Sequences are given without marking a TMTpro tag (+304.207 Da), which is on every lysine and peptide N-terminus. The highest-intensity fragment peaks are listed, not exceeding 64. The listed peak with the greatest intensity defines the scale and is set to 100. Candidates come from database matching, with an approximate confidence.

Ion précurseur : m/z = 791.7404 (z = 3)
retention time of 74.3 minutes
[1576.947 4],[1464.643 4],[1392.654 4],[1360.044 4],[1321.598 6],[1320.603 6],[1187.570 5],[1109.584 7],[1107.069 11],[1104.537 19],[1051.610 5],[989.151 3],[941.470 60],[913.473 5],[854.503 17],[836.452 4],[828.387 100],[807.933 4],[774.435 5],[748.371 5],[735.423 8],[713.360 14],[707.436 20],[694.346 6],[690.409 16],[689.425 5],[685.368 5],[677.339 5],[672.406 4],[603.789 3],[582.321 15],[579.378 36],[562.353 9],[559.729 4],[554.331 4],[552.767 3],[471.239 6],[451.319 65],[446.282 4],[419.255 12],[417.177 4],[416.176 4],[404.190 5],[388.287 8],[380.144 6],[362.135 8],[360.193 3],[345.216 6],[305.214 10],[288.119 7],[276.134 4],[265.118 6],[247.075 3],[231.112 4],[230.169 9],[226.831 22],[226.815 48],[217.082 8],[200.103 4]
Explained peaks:
200.103: int(AQ)
217.082: int(TD)
247.075: int(MD)
265.118: int(YT)
276.134: int(QF)
288.119: int(TDA)
305.214: cleaved tag
362.135: int(YTD-H2O)
380.144: int(YTD)
404.190: int(QFQ)
416.176: int(TDAQ)
419.255: b1+
451.319: y1+
562.353: y2-NH3+
579.378: y2+
582.321: b2+
685.368: a3+
689.425: y3-H2O+
690.409: y3-NH3+
707.436: y3+
713.360: b3+
828.387: b4+
854.503: y4+
913.473: a5+
941.470: b5+
1104.537: b6+
1187.570: b7-H2O+
1320.603: b8+
1321.598: b8+ M+1
Proposed sequence: NYMDIYTDAQFQQK
P(correct): 0.99
Not ruled out: none found
Modifications: only the fixed ones
Calculated monoisotopic mass: 2372.1968 Da
Mass error: +1.1 ppm
Share of listed intensity explained: 69%
Backbone bonds with an ion: 11 of 13
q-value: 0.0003
Protein match: Large Ala/Glu-rich protein (Bd1169, Q6MNR9)
Protein's organism: Bdellovibrio bacteriovorus
Neutral mass: 2372.199 Da

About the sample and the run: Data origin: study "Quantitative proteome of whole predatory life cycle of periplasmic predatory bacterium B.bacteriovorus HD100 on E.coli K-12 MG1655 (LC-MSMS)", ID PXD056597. The sample was taken from Bdellovibrio bacteriovorus HD100. Sample details: strain: HD100 and K-12 MG1655; material: cell pellet; genotype: wild type; medium: Ca/HEPES buffer. Enzyme: trypsin. Analysis was carried out on Orbitrap Fusion Lumos.